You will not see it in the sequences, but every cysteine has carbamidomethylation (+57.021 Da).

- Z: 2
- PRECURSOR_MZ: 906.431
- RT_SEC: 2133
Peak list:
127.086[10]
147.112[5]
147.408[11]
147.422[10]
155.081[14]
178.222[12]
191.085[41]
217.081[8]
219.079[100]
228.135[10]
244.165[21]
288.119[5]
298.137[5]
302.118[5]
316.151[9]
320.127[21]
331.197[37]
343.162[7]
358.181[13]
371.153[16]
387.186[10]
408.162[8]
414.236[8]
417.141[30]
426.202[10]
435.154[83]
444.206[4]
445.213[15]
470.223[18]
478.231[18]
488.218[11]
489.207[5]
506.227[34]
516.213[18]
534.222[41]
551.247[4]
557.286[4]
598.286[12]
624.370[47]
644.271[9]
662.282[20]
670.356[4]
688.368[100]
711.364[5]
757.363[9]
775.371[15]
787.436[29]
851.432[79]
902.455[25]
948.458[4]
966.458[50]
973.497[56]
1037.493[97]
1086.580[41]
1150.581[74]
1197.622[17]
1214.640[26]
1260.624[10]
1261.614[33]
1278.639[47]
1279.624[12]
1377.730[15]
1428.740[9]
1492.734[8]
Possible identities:
* M(+15.99)ATDVQLADYPLM(+15.99)SPK (0.99)
PTMs: oxidation on M1 and oxidation on M13
Formula: C78H126N18O27S2
Intensity explained: 92%
Backbone bonds with an ion: 13 of 15
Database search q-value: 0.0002
Precursor neutral mass: 1810.847 Da
Residues the ladder does not order: M1-A2, P11-L12
Labelled peaks: y(1) (147.112); y(2) (244.165); y(3) (331.197); y(4) (478.231); y(6) (688.368); y(7) (851.432); y(8) (966.458); y(9) (1037.493); y(10) (1150.581); y(11) (1278.639); y(13) (1492.734); b(2) (219.079); b(3) (320.127); b(4) (435.154); b(5) (534.222); b(6) (662.282); b(7) (775.371); y(4)-CH4SO (414.236); y(6)-CH4SO (624.370); y(6)-H2O (670.356); y(7)-CH4SO (787.436); y(8)-CH4SO (902.455); y(9)-CH4SO (973.497); y(10)-CH4SO (1086.580); y(11)-CH4SO (1214.640); y(11)-H2O (1260.624); y(11)-NH3 (1261.614); y(13)-CH4SO (1428.740); b(2)-CH4SO (155.081); b(3)-H2O (302.118); b(4)-CH4SO (371.153); b(4)-H2O (417.141); b(5)-CH4SO (470.223); b(5)-H2O (516.213); b(6)-CH4SO (598.286); b(6)-H2O (644.271); b(7)-CH4SO (711.364); a(2) (191.085); a(5) (506.227); internal-TD (217.081); internal-VQ (228.135); internal-ATD (288.119); internal-TDV-H2O (298.137); internal-TDV (316.151); internal-DVQ (343.162); internal-PLM(+15.99) (358.181); internal-ATDV (387.186); internal-TDVQ (444.206); internal-PLM(+15.99)S (445.213); y(11) iso1 (1279.624)

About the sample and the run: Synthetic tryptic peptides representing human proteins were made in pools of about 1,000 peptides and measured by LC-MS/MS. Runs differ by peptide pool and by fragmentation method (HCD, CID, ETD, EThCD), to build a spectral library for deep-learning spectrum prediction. Sample details: run type: standard; material: synthetic tryptic peptide pool. Instrument: Orbitrap Fusion ETD; fragmentation: HCD. Origin: chemical peptide synthesis.